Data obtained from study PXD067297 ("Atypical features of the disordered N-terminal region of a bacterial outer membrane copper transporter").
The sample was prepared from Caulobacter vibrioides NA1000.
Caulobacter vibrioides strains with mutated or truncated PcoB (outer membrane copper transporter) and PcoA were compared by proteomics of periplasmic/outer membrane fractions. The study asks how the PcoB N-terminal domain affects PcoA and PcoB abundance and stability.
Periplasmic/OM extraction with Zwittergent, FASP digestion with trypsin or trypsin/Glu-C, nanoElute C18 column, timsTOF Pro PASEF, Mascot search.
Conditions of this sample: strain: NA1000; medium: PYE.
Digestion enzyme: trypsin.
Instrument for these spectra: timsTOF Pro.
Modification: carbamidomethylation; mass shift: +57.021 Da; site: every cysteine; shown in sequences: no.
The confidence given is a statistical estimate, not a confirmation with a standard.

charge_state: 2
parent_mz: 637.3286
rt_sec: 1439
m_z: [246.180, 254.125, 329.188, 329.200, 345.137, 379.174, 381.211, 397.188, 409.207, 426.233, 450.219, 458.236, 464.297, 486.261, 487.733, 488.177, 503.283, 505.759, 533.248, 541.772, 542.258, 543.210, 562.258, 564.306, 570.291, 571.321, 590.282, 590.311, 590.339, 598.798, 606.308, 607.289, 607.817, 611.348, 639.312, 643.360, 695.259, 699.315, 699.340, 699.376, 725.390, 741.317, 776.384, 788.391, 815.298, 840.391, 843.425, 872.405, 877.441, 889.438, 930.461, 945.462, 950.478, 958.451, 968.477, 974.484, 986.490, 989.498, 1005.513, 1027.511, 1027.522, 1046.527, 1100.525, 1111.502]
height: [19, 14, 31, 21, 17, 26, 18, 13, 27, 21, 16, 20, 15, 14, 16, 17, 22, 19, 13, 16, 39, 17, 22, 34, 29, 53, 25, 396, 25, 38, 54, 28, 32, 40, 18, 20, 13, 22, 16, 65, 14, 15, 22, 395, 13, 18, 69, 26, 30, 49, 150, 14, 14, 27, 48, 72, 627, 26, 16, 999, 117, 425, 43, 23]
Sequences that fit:
#1 FVPSGSGAIEPGR | 0.99
PTMs: none | Intensity explained: 30% | Backbone bonds with an ion: 7 of 12 | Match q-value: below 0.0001 | Protein match: TonB-dependent receptor (CCNA_02910, A0A0H3CBS1) | Neutral mass: 1272.643 Da | Order taken from the database: F1-V2, G5-S6, G7-A8, P11-R13
Annotated peaks:
| m/z | ion |
|---|---|
| 329.188 | y3 |
| 458.236 | y4 |
| 571.321 | y5 |
| 699.376 | y7 |
| 843.425 | y9 |
| 930.461 | y10 |
| 945.462 | b10 |
| 1027.511 | y11 |